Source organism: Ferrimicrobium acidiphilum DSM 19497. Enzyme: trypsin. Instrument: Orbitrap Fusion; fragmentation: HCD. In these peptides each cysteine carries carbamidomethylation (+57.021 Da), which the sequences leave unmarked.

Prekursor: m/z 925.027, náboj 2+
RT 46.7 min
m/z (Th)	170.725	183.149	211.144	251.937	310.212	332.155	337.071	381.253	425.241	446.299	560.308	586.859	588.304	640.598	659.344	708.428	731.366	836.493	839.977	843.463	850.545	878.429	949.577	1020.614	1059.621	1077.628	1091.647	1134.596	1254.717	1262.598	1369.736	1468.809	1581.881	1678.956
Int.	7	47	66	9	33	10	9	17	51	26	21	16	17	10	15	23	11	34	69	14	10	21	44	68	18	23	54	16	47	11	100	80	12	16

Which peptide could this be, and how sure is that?
AVPLVN[+0.9840]YAALQYVSVLK, 0.99

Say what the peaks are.
y4+: 446.299
y6+: 708.428
y7+: 836.493
y8+: 949.577
y9+: 1020.614
y10+: 1091.647
y11+: 1254.717
y12+: 1369.736
y13+: 1468.809
y14+: 1581.881
y15+: 1678.956
y15++: 839.977
b4+: 381.253
int. PL-CO: 183.149
int. PL: 211.144
int. VPL: 310.212
int. PLVN[+0.9840]: 425.241
int. PLVN[+0.9840]Y: 588.304
int. PLVN[+0.9840]YA: 659.344